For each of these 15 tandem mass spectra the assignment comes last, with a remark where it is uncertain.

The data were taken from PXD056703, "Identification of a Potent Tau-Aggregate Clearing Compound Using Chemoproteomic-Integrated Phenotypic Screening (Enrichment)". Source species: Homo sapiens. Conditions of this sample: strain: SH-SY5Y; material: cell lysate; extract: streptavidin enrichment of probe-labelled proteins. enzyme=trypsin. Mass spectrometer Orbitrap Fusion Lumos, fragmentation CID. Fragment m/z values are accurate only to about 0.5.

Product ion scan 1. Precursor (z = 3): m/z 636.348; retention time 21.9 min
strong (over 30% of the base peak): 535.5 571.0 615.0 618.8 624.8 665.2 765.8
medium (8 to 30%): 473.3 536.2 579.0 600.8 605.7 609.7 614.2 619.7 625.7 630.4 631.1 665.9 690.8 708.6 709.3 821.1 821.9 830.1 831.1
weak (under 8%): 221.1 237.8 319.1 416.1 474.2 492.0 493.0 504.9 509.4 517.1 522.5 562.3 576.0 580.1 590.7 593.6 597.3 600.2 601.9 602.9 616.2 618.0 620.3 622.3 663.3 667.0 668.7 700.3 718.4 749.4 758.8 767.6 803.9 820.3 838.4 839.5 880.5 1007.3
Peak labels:
y2+ +PK(+229.16): 473.3
y6++: 535.5
y7++ +A: 571.0
y8++ +S: 614.2
y9++ +T: 665.2
y10++ +S: 708.6
y11++ +N: 765.8
y12++ +E: 830.1
y13++ +T: 880.5
b4+: 492.0
b5+ +S: 579.0
b8+ +TSA: 838.4
b8-H2O+: 820.3
parent-H2O+++: 630.4
b5+ iso1: 580.1
Top candidate: M(+15.99)TENSTSAPAAK(+229.16)PK(+229.16) - 99%
Matched intensity: 41%; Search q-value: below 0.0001; Stretches of unproven order: P9-K12, P13-K14

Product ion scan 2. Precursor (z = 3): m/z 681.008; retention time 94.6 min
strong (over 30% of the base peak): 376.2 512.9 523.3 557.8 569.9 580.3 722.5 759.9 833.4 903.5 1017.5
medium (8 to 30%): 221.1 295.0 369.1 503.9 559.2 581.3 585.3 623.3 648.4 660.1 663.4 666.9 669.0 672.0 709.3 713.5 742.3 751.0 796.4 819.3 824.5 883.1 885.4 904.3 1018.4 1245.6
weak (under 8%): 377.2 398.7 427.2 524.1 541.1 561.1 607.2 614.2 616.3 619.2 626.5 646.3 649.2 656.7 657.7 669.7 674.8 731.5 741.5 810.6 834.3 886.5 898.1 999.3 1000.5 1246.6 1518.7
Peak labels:
y1+ +K(+229.16): 376.2
y2+ +F: 523.3
y3+ +G: 580.3
y4+ +E: 709.3
y5+ +S: 796.4
y5++: 398.7
y7++ +PM: 512.9
y8++ +N: 569.9
y9++ +I: 626.5
y12++ +SGS: 742.3
b6+: 559.2
b7+ +S: 646.3
b10+ +GSI: 903.5
b11+ +N: 1017.5
b12++ +P: 557.8
b13+ +M: 1245.6
b13++: 623.3
b14++ +S: 666.9
b15++ +E: 731.5
b16+ +G: 1518.7
b16++: 759.9
b17++ +F: 833.4
b6-H2O+: 541.1
b10-H2O+: 885.4
b11-NH3+: 1000.5
b13-H2O++: 614.2
b14-H2O++: 657.7
b15-H2O++: 722.5
b16-H2O++: 751.0
b17-H2O++: 824.5
y1+ iso1: 377.2
y2+ iso1: 524.1
y3+ iso1: 581.3
b10+ iso1: 904.3
b11+ iso1: 1018.4
b13+ iso1: 1246.6
Top candidate: IGVSSDSGSINPMSEGFK(+229.16) - 99%
Matched intensity: 79%; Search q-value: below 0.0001; Stretches of unproven order: I1-D6, G8-S9

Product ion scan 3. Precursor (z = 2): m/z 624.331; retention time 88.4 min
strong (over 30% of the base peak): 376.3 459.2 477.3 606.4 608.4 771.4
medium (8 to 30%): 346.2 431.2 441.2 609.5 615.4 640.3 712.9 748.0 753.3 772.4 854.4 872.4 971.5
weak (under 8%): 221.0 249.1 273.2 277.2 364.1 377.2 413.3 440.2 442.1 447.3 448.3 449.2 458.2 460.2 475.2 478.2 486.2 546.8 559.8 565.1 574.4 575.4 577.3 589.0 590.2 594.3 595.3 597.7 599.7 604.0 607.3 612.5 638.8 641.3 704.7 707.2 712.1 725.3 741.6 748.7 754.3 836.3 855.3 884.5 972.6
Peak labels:
y1+ +K(+229.16): 376.3
y3+ +MT: 608.4
y4+ +Y: 771.4
y5+ +I: 884.5
y6+ +S: 971.5
y6++: 486.2
y7++ +F: 559.8
b2+ +EF: 277.2
b3+ +S: 364.1
b5+ +IY: 640.3
b7+ +MT: 872.4
b3-H2O+: 346.2
b4-H2O+: 459.2
b6-H2O+: 753.3
b7-H2O+: 854.4
a2+: 249.1
y2+ or b4+: 477.3
parent-H2O++: 615.4
y1+ iso1: 377.2
b4-H2O+ iso1: 460.2
y3+ iso1: 609.5
b6-H2O+ iso1: 754.3
y4+ iso1: 772.4
b7-H2O+ iso1: 855.3
y6+ iso1: 972.6
Top candidate: EFSIYMTK(+229.16) - 99%
Matched intensity: 71%; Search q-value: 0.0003; Stretches of unproven order: M6-T7

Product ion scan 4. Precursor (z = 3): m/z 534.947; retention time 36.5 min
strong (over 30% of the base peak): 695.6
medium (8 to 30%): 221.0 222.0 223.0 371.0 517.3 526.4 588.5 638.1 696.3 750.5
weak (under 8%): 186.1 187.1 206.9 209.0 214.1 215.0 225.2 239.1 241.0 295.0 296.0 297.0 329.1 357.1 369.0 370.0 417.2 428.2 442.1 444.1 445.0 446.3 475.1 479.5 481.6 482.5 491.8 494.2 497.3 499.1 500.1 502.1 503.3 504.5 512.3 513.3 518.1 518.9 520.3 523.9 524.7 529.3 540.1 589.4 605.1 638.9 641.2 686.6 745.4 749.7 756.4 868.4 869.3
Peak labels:
y8++: 588.5
y9++ +V: 638.1
y10++ +D: 695.6
b2+ +NV: 214.1
b4+ +DV: 428.2
a2+: 186.1
Top candidate: NVDVNVK(+229.16)DEEGR - 95%
Matched intensity: 33%; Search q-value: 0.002; Stretches of unproven order: N1-V2, N5-R12

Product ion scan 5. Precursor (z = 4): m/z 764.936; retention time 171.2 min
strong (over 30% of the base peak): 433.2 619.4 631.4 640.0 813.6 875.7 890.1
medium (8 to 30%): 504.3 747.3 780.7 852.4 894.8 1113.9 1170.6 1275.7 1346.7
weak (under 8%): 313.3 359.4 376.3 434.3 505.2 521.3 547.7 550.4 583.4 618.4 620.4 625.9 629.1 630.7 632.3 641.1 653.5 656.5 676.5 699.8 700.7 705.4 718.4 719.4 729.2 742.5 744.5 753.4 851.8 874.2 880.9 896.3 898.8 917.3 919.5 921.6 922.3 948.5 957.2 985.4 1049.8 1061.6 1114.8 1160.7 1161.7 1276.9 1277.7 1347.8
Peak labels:
y1+ +K(+229.16): 376.3
y2+ +G: 433.2
y3+ +A: 504.3
y4+ +D: 619.4
y5+ +V: 718.4
y14++: 890.1
b8+: 921.6
b9++ +K(+229.16): 640.0
b14++: 919.5
b16++ +FL: 1049.8
b17++ +Q: 1113.9
b18++ +L: 1170.6
y6-H2O+ or b19+++: 813.6
y2+ iso1: 434.3
y3+ iso1: 505.2
y4+ iso1: 620.4
y5+ iso1: 719.4
Top candidate: LANQFAIYK(+229.16)PVTDFFLQLVDAGK(+229.16) - 90%
Matched intensity: 51%; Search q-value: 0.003; Stretches of unproven order: L1-Y8, P10-F14, F15-L16

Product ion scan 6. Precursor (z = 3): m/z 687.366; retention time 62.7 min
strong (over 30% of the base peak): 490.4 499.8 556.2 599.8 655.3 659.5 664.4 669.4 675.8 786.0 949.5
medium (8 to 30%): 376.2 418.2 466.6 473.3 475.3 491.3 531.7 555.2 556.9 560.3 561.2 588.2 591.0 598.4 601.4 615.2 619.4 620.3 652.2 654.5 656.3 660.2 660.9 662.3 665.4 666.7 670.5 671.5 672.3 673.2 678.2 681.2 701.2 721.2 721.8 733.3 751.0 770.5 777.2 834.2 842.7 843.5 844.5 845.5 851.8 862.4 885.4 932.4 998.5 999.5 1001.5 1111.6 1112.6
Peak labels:
y1+ +K(+229.16): 376.2
y2+ +N: 490.4
y3+ +E: 619.4
y4+ +N: 733.3
y5+ +E: 862.4
y6+ +S: 949.5
b6+: 598.4
b9+ +SEA: 885.4
b10+ +L: 998.5
b10++: 499.8
b11+ +I: 1111.6
b11++: 556.2
b12++ +S: 599.8
b13++ +E: 664.4
b15++ +NE: 786.0
y2-NH3+: 473.3
y3-H2O+: 601.4
y5-NH3+: 845.5
y6-NH3+: 932.4
b13-H2O++: 655.3
y2+ iso1: 491.3
y3+ iso1: 620.3
b10+ iso1: 999.5
b11+ iso1: 1112.6
Top candidate: RPSSGISEALISENENK(+229.16) - 99%
Matched intensity: 48%; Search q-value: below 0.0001; Stretches of unproven order: R1-I6, S7-A9

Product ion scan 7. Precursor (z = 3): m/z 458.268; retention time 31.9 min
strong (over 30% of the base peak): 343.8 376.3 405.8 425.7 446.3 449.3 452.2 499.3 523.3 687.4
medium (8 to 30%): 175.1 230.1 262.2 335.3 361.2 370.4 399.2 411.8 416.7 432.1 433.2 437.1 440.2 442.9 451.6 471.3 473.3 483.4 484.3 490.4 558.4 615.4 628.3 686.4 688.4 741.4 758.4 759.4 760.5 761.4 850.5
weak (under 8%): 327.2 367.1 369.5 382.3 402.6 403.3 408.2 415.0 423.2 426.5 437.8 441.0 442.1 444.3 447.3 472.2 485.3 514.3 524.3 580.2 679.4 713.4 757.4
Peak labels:
y1+ +K(+229.16): 376.3
y2+ +M(+15.99): 523.3
y2++: 262.2
y3+ +Y: 686.4
y3++: 343.8
y4++ +E: 408.2
b2+ +K(+229.16)L: 471.3
b3+ +S: 558.4
b4+ +E: 687.4
b5+ +Y: 850.5
b5++: 425.7
b6++ +M(+15.99): 499.3
y4-H2O++: 399.2
b4-H2O++: 335.3
b5-H2O++: 416.7
b6-H2O++: 490.4
b2+ iso1: 472.2
y2+ iso1: 524.3
b4+ iso1: 688.4
Top candidate: K(+229.16)LSEYM(+15.99)K(+229.16) - 70%

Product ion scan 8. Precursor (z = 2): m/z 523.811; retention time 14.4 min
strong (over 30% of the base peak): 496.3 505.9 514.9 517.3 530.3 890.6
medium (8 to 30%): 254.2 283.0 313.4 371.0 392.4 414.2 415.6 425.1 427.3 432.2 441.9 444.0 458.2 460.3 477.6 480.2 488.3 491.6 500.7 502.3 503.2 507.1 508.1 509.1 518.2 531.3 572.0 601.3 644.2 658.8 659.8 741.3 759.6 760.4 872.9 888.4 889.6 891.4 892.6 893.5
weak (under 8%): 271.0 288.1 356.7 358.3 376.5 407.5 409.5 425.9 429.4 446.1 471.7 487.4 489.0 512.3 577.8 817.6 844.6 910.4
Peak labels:
y2+ +LR: 288.1
y4+ +AS: 446.1
y5+ +A: 517.3
b3+ +K(+229.16)GD: 530.3
b4+ +A: 601.3
b6+ +AS: 759.6
y2-NH3+: 271.0
y3-NH3+: 358.3
y4-NH3+: 429.4
b3-H2O+: 512.3
b6-H2O+: 741.3
a3+: 502.3
a7+: 844.6
parent-H2O++: 514.9
y5+ iso1: 518.2
b3+ iso1: 531.3
Top candidate: K(+229.16)GDAASLR - 50%

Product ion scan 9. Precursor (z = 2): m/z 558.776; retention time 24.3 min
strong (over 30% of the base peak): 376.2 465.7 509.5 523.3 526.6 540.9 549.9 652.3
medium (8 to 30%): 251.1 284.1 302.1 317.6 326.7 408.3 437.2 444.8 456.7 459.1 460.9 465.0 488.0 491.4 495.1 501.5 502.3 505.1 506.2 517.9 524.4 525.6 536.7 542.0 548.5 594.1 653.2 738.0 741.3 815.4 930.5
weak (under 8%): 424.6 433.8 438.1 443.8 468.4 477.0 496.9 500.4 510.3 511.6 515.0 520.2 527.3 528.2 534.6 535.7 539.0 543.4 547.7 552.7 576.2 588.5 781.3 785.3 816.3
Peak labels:
y1+ +K(+229.16): 376.2
y2+ +M(+15.99): 523.3
y3+ +E: 652.3
y4+ +Y: 815.4
y4++: 408.3
y5+ +D: 930.5
y5++: 465.7
y6++ +S: 509.5
b3+ +VSD: 302.1
b4+ +Y: 465.0
b5+ +E: 594.1
b6+ +M(+15.99): 741.3
b3-H2O+: 284.1
b5-H2O+: 576.2
a4+: 437.2
parent-H2O++: 549.9
y2+ iso1: 524.4
y3+ iso1: 653.2
y4+ iso1: 816.3
Top candidate: VSDYEM(+15.99)K(+229.16) - 99%
Matched intensity: 56%; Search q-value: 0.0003; Stretches of unproven order: none

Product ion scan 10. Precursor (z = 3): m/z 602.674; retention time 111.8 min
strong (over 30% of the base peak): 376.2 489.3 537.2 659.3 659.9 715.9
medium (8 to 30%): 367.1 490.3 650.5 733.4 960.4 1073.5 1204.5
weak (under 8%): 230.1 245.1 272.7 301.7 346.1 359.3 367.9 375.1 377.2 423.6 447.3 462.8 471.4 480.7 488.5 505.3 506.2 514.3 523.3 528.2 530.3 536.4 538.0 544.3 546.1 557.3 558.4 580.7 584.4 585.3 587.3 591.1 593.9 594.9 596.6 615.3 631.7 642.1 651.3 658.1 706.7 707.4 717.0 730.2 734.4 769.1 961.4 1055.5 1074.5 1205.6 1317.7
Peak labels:
y1+ +K(+229.16): 376.2
y2+ +Q(+0.98): 505.3
y6+: 960.4
y7+ +L: 1073.5
y7++: 537.2
y9++ +EN: 659.3
b4+: 733.4
b5++ +L: 423.6
y1-NH3+: 359.3
b4++ or y4++: 367.1
b4+ iso1: 734.4
y6+ iso1: 961.4
Top candidate: (+229.16)-M(+15.99)IENLLDLNQ(+0.98)K(+229.16) - 95%
Matched intensity: 44%; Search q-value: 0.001; Stretches of unproven order: M1-I2, E3-N4, L6-N9

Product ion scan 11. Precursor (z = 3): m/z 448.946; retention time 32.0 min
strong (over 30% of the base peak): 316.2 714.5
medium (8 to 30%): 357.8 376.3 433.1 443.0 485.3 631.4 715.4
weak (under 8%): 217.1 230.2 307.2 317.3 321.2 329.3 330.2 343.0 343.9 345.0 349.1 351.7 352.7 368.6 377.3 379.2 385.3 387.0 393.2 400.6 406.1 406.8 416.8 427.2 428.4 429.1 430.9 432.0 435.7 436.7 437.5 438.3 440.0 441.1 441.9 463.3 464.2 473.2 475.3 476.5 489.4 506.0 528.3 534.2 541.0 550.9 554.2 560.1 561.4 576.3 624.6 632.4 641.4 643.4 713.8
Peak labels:
y1+ +K(+229.16): 376.3
y2+ +S: 463.3
y3+ +A: 534.2
y4+ +P: 631.4
y4++: 316.2
b5+: 714.5
b5++: 357.8
b7++ +PA: 441.9
b8++ or y8-H2O++: 485.3
parent-H2O+++: 443.0
y1+ iso1: 377.3
y2+ iso1: 464.2
y4+ iso1: 632.4
b5+ iso1: 715.4
Top candidate: K(+229.16)DLGAPASK(+229.16) - 90%
Matched intensity: 65%; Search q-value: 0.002; Stretches of unproven order: K1-A5

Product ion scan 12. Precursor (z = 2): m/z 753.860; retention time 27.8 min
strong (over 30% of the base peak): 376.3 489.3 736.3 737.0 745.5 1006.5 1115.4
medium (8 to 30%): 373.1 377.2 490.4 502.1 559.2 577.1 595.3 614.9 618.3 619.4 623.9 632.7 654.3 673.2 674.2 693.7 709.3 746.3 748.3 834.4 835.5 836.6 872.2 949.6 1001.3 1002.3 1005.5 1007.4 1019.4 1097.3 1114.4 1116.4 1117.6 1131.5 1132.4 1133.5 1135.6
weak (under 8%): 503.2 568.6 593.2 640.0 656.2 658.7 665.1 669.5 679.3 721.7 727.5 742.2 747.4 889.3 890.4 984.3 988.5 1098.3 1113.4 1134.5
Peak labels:
y1+ +K(+229.16): 376.3
y2+ +I: 489.3
y3+ +E: 618.3
y5+ +SE: 834.4
y7+ +GN: 1005.5
b3+ +NEE: 373.1
b4+ +E: 502.1
b5+ +G: 559.2
b6+ +N: 673.2
b8+ +SE: 889.3
b10+ +EI: 1131.5
y7-NH3+: 988.5
b6-NH3+: 656.2
b7-H2O+: 742.2
b8-NH3+: 872.2
b9-NH3+: 1001.3
b10-H2O+: 1113.4
b10-NH3+: 1114.4
y1+ iso1: 377.2
b4+ iso1: 503.2
b9-NH3+ iso1: 1002.3
Top candidate: NEEEGNSEEIK(+229.16) - 99%
Matched intensity: 35%; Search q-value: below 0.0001; Stretches of unproven order: N1-E3, S7-E8

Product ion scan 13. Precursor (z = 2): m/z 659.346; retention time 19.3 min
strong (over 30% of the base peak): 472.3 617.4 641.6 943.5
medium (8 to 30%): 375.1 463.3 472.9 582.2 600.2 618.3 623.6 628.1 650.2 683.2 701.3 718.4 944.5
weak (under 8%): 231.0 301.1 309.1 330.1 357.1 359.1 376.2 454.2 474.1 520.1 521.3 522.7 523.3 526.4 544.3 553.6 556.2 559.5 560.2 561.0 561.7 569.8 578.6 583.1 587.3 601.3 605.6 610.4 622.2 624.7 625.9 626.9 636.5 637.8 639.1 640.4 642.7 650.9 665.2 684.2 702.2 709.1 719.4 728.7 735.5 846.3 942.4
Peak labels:
y1+ +K(+229.16): 376.2
y2+ +S: 463.3
y4+ +PG: 617.4
y5+ +T: 718.4
y8+ +PGA: 943.5
y10++ +ET: 587.3
b4+: 375.1
b7+ +PGA: 600.2
b8+ +T: 701.3
b11+ +PGS: 942.4
b4-H2O+: 357.1
b5-H2O+: 454.2
b7-H2O+: 582.2
b8-H2O+: 683.2
b5+ or y8++: 472.3
parent-H2O++: 650.2
b7-H2O+ iso1: 583.1
b7+ iso1: 601.3
y4+ iso1: 618.3
b8-H2O+ iso1: 684.2
b8+ iso1: 702.2
y5+ iso1: 719.4
y8+ iso1: 944.5
Top candidate: GSETPGATPGSK(+229.16) - 99%
Matched intensity: 69%; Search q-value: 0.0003; Stretches of unproven order: G1-S2, E3-T4, P5-A7, P9-G10

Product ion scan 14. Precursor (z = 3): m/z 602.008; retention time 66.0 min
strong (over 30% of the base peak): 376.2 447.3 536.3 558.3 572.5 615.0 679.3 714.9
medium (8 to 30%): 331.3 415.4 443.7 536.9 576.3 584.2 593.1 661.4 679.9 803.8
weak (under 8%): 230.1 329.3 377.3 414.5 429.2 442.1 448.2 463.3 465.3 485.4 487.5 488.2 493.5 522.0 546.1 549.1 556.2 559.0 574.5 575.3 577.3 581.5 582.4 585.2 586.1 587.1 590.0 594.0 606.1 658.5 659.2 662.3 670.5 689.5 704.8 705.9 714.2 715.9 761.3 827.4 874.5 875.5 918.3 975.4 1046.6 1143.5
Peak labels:
y1+ +K(+229.16): 376.2
y2+ +A: 447.3
y3+ +E: 576.3
y4+ +L: 689.5
b6++: 465.3
b9++ +GEL: 615.0
b10++ +E: 679.3
b11++ +A: 714.9
b3+ or b8++: 558.3
y1+ iso1: 377.3
y2+ iso1: 448.2
y3+ iso1: 577.3
Top candidate: K(+229.16)AEEELGELEAK(+229.16) - 95%
Matched intensity: 48%; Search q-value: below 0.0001; Stretches of unproven order: K1-L6, G7-E8

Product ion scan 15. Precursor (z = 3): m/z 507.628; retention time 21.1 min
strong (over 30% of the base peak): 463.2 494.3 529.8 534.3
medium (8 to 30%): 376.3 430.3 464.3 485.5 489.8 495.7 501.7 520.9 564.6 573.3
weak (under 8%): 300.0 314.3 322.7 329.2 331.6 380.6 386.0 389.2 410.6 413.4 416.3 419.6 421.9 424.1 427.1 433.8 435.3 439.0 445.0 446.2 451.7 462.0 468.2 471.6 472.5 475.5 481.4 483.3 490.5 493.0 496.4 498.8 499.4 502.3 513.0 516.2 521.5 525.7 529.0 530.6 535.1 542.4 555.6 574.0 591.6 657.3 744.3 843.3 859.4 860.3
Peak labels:
y1+ +K(+229.16): 376.3
y2+ +S: 463.2
y3+ +A: 534.3
y5++ +DQ: 389.2
b3+ +K(+229.16)LA: 542.4
b6+ +DSD: 859.4
b6++: 430.3
b7++ +Q: 494.3
b8++ +A: 529.8
b7-H2O++: 485.5
b8-H2O++: 520.9
b9-H2O++ or b9-NH3++: 564.6
b9++ or y9-H2O++: 573.3
parent-H2O+++: 501.7
y2+ iso1: 464.3
y3+ iso1: 535.1
b6+ iso1: 860.3
Top candidate: K(+229.16)LADSDQASK(+229.16) - 75% or (+229.16)-KLADSDQASK(+229.16) - 20%
The doubt is over which residue is modified.